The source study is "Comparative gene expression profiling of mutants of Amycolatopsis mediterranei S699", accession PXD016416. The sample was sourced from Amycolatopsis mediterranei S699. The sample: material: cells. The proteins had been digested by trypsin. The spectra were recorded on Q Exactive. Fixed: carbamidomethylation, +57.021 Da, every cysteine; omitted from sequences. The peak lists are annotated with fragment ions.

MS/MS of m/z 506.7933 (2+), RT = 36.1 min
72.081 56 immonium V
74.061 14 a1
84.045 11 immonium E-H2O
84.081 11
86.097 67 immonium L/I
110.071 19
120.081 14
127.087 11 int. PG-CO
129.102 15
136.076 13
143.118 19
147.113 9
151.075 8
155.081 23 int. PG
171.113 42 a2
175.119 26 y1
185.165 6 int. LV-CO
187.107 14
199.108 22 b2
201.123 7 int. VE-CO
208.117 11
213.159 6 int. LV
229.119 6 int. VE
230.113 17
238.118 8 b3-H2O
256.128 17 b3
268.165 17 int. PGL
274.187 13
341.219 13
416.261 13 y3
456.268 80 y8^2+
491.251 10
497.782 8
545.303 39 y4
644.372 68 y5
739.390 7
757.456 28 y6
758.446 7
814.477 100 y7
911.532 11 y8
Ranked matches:
1. TPGLVEQLR - 0.99
Mods: none; Formula: C44H77N13O14; Monoisotopic mass: 1011.5713 Da; Mass error: +0.7 ppm; Intensity explained: 77%; Bond coverage: 7 of 8; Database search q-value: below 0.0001; From protein: X-Pro dipeptidase (RAM_13930, A0A9R0U7Z6); Residues: 124-132; Residues the ladder does not order: Q7-L8